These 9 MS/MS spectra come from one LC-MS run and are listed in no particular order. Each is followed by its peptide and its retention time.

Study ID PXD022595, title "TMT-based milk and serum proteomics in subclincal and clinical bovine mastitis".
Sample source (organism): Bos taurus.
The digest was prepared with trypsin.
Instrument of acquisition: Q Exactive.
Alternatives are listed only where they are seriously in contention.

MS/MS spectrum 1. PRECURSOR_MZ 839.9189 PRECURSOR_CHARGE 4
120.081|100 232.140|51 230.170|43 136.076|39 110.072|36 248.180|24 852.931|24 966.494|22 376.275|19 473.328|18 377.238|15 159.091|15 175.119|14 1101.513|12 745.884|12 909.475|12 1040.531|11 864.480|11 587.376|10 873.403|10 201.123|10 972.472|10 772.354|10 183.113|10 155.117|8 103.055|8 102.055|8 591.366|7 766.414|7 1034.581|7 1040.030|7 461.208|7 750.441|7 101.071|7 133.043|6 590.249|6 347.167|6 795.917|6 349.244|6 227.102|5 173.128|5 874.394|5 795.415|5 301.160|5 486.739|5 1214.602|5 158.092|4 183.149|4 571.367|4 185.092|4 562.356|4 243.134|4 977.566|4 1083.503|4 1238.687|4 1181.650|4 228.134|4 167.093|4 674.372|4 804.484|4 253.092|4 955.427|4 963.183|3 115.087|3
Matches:
  [TMT6plex]-FPLYNLGFGHDVDLNFLEVM[Oxidation]SLENN[Deamidated]GR, probability 0.99
Fragment ions: 120.081 imm. F, 232.140 y2, 230.170 whole tag, 136.076 imm. Y, 110.072 imm. H, 852.931 b13 2+, 966.494 b15 2+, 377.238 b1, 175.119 y1, 1101.513 y10-CH4SO, 745.884 b11 2+, 909.475 b14 2+, 1040.531 b16 2+ M+1, 864.480 b5, 587.376 b3, 873.403 y8-CH4SO, 201.123 int. SL, 972.472 y9-CH4SO, 772.354 y7-H2O, 183.113 int. SL-H2O, 102.055 imm. E, 1034.581 b7, 1040.030 b16 2+, 461.208 y4, 750.441 b4, 590.249 y5, 347.167 y3, 795.917 b12 2+ M+1, 349.244 a1, 173.128 int. SL-CO, 795.415 b12 2+, 1214.602 y11-CH4SO, 158.092 y1-NH3, 243.134 int. LE, 977.566 b6, 1238.687 b9, 1181.650 b8, 228.134 int. NL, 253.092 int. HD
Recorded at 107.4 min

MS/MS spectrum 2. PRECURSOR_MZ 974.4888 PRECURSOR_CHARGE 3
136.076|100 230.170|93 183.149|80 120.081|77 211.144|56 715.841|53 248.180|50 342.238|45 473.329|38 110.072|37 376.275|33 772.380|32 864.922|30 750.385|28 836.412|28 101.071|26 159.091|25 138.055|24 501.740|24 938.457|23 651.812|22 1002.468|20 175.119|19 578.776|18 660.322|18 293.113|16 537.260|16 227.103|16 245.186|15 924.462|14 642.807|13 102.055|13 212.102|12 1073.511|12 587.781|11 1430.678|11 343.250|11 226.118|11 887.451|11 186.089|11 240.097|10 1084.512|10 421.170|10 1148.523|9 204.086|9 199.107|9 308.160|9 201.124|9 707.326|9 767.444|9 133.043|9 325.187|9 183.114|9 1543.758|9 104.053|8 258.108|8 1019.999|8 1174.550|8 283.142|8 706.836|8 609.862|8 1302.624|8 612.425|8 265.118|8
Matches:
  [TMT6plex]-IYEDHDATQQLQGFYEQVANPLL, probability 0.99
Fragment ions: 136.076 imm. Y, 230.170 whole tag, 183.149 int. PL-CO, 120.081 imm. F, 211.144 int. PL, 715.841 b10 2+, 342.238 y3, 110.072 imm. H, 772.380 b11 2+, 864.922 b13 2+, 750.385 b4, 836.412 b12 2+, 101.071 imm. Q, 501.740 b6 2+, 938.457 b14 2+, 651.812 b9 2+, 1002.468 b6, 578.776 b8-H2O 2+, 293.113 int. YE, 537.260 b7 2+, 245.186 y2, 642.807 b9-H2O 2+, 102.055 imm. E, 212.102 int. NP, 1073.511 b7, 587.781 b8 2+, 1430.678 b10, 343.250 b1, 887.451 b5, 186.089 int. QG, 240.097 int. EQ-H2O, 1084.512 b16 2+, 421.170 int. YEQ, 707.326 b10-NH3 2+, 325.187 int. NPL, 1543.758 b11, 258.108 int. EQ, 1019.999 b15 2+, 1174.550 b8, 283.142 int. ANP, 706.836 b10-H2O 2+, 1302.624 b9, 265.118 int. YE-CO
Recorded at 108.8 min

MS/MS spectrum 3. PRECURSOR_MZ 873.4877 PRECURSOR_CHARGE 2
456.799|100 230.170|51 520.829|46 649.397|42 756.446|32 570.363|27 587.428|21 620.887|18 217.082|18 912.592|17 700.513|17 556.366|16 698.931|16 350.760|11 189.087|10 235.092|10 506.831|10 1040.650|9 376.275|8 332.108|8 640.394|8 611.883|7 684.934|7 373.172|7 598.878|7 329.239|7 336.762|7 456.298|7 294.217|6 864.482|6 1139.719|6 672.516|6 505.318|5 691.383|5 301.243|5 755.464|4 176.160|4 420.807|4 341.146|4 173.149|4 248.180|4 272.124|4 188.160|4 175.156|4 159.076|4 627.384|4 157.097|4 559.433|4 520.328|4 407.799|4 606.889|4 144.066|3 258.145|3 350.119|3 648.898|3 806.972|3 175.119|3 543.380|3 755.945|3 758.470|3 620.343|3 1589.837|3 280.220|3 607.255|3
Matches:
  [TMT6plex]-K[TMT6plex]LPDQVTGVDTD, probability 0.99
Fragment ions: 230.170 whole tag, 649.397 b8 2+, 756.446 b10 2+, 570.363 b6 2+, 587.428 b1, 620.887 b7 2+, 217.082 y2-H2O, 912.592 b4, 700.513 b2, 698.931 b9 2+, 235.092 y2, 1040.650 b5, 332.108 y3-H2O, 640.394 b8-H2O 2+, 611.883 b7-H2O 2+, 373.172 int. TGVD, 864.482 precursor-H2O 2+, 1139.719 b6, 672.516 a2, 341.146 int. PDQ, 272.124 int. GVD, 159.076 int. TG, 157.097 int. GV, 559.433 a1, 258.145 int. VTG, 350.119 y3, 806.972 b11 2+, 607.255 y6
Recorded at 70.3 min

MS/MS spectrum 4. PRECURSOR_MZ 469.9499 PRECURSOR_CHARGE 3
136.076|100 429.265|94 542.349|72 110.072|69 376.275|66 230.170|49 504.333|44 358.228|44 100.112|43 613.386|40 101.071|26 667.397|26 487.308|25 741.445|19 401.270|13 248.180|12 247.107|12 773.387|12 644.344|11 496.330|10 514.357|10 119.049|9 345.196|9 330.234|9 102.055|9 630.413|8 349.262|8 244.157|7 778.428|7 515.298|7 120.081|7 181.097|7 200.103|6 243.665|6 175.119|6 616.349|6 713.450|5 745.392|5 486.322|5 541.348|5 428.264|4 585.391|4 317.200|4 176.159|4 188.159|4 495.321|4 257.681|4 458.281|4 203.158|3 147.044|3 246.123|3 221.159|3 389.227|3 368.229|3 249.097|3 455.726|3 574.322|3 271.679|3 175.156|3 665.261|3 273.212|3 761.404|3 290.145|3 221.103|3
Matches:
  [TMT6plex]-QALAQYQK[TMT6plex], probability 0.99
Fragment ions: 136.076 imm. Y, 429.265 b2, 542.349 b3, 376.275 y1, 230.170 whole tag, 504.333 y2, 358.228 b1, 613.386 b4, 101.071 imm. Q, 667.397 y3, 487.308 y2-NH3, 741.445 b5, 401.270 a2, 514.357 a3, 330.234 a1, 244.157 y2-NH3 2+, 778.428 y4-NH3, 200.103 int. AQ, 713.450 a5, 486.322 y2-H2O, 585.391 a4
Recorded at 60.0 min

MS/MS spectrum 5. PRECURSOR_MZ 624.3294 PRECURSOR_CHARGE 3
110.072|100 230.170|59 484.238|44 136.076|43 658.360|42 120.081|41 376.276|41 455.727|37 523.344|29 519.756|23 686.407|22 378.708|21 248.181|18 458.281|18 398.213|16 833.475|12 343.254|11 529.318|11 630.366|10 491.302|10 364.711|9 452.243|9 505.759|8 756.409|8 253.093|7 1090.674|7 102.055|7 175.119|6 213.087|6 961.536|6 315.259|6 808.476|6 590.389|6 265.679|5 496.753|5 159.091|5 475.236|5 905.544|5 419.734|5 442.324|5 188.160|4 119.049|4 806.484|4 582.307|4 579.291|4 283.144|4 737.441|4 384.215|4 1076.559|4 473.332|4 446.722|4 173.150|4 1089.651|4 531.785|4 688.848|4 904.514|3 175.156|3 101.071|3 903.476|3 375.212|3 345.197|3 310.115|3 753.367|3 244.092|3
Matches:
  [TMT6plex]-LN[Deamidated]AEHDGAFYFK[TMT6plex], probability 0.99
Fragment ions: 110.072 imm. H, 230.170 whole tag, 484.238 b7 2+, 136.076 imm. Y, 658.360 b4, 120.081 imm. F, 376.276 y1, 455.727 b6 2+, 523.344 y2, 519.756 b8 2+, 686.407 y3, 458.281 b2, 398.213 b5 2+, 833.475 y4, 343.254 b1, 529.318 b3, 630.366 a4, 253.093 int. HD, 102.055 imm. E, 961.536 y6, 315.259 a1, 475.236 b7-H2O 2+, 1076.559 y7, 446.722 b6-H2O 2+, 904.514 y5, 310.115 int. HDG, 244.092 int. DGA
Recorded at 81.2 min

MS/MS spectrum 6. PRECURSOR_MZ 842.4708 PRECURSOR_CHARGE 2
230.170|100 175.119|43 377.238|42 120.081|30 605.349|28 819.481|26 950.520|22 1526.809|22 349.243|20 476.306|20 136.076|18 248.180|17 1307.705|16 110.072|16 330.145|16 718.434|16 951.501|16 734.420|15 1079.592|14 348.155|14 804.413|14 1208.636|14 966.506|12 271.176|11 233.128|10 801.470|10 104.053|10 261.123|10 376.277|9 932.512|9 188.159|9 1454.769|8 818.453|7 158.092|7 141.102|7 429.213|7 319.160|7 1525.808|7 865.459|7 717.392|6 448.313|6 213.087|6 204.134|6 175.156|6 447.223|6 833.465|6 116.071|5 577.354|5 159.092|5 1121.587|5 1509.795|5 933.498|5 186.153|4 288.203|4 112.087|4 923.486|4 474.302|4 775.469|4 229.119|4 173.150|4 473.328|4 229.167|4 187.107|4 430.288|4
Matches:
  [TMT6plex]-FVELTMPYSVIR, probability 0.99
Fragment ions: 230.170 whole tag, 175.119 y1, 377.238 b1, 120.081 imm. F, 605.349 b3, 819.481 b5, 950.520 b6, 349.243 a1, 476.306 b2, 136.076 imm. Y, 1307.705 y11, 330.145 int. PYS-H2O, 718.434 b4, 734.420 y6, 1079.592 y9, 348.155 int. PYS, 1208.636 y10, 966.506 y8, 271.176 y2-NH3, 233.128 int. PY-CO, 801.470 b5-H2O, 104.053 imm. M, 261.123 int. PY, 932.512 b6-H2O, 158.092 y1-NH3, 865.459 y7, 717.392 y6-NH3, 448.313 a2, 447.223 int. PYSV, 833.465 precursor-H2O 2+, 577.354 a3, 288.203 y2, 112.087 imm. R-NH3, 474.302 y4, 229.119 int. VE, 187.107 int. SV
Recorded at 99.8 min

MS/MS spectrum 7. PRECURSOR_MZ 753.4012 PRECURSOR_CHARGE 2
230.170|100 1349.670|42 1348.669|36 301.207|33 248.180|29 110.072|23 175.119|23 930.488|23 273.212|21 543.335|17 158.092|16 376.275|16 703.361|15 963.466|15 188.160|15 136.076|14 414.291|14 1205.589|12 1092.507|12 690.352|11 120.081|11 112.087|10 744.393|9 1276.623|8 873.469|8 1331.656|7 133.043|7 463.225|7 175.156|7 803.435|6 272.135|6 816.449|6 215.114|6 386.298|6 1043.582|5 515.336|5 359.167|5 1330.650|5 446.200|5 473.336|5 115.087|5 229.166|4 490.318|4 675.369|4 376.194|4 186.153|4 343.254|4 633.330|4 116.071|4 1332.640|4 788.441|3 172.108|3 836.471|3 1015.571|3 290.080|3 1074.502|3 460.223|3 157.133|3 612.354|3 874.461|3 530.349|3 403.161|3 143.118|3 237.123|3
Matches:
  [TMT6plex]-ALEC[Carbamidomethyl]LGSIGSRGG, probability 0.99
Fragment ions: 230.170 whole tag, 301.207 b1, 273.212 a1, 543.335 b3, 703.361 b4, 963.466 y10, 414.291 b2, 1205.589 y12, 1092.507 y11, 690.352 y8, 112.087 imm. R-NH3, 744.393 precursor-H2O 2+, 873.469 b6, 133.043 imm. C(cam), 803.435 y9, 272.135 y3-NH3, 816.449 b5, 386.298 a2, 515.336 a3, 359.167 y4-NH3, 675.369 a4, 376.194 y4, 633.330 y7, 1074.502 y11-H2O, 403.161 int. LEC[Carbamidomethyl]
Recorded at 72.5 min

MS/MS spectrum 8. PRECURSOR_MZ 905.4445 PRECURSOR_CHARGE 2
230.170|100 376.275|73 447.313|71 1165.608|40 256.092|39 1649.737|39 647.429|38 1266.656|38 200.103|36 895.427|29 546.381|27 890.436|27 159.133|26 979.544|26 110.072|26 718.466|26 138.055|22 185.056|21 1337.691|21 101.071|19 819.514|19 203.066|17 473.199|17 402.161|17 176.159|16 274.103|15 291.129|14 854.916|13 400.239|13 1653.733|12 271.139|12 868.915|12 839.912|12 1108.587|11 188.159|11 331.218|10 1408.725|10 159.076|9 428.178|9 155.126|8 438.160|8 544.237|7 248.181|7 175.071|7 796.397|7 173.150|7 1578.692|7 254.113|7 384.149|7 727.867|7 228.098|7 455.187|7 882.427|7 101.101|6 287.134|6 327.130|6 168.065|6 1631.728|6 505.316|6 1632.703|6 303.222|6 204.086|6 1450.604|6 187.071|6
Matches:
  DSAQAATGEC[Carbamidomethyl]TATVAK[TMT6plex], probability 0.99
Fragment ions: 230.170 whole tag, 376.275 y1, 447.313 y2, 1165.608 y9, 256.092 b3-H2O, 647.429 y4, 1266.656 y10, 200.103 int. AQ, 546.381 y3, 979.544 y7, 718.466 y5, 185.056 b2-H2O, 1337.691 y11, 101.071 imm. Q, 819.514 y6, 203.066 b2, 473.199 b5, 402.161 b4, 274.103 b3, 271.139 int. AQA, 1108.587 y8, 1408.725 y12, 159.076 int. SA, 544.237 b6, 175.071 a2, 384.149 b4-H2O, 455.187 b5-H2O, 287.134 int. SAQ, 187.071 int. GE
Recorded at 52.9 min

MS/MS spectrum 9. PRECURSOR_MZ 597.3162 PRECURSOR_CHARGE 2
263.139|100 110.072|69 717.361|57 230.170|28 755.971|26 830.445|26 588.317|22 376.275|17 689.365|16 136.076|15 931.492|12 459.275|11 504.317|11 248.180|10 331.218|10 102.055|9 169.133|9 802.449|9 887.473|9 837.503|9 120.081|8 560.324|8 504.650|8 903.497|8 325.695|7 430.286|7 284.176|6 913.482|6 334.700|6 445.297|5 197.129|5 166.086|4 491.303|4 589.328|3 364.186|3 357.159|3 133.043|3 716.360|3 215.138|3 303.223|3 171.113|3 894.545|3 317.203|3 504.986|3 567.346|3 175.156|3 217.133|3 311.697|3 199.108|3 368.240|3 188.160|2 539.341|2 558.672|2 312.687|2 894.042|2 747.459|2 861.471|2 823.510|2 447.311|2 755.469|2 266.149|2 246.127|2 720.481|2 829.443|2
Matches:
  [TMT6plex]-TQEELTPF, probability 0.99
Fragment ions: 263.139 y2, 717.361 b4, 230.170 whole tag, 830.445 b5, 588.317 b3, 689.365 a4, 931.492 b6, 459.275 b2, 331.218 b1, 102.055 imm. E, 802.449 a5, 120.081 imm. F, 560.324 a3, 903.497 a6, 913.482 b6-H2O, 197.129 int. LT-H2O, 166.086 y1, 364.186 y3, 215.138 int. LT, 303.223 a1, 171.113 int. TP-CO, 199.108 int. TP
Recorded at 87.1 min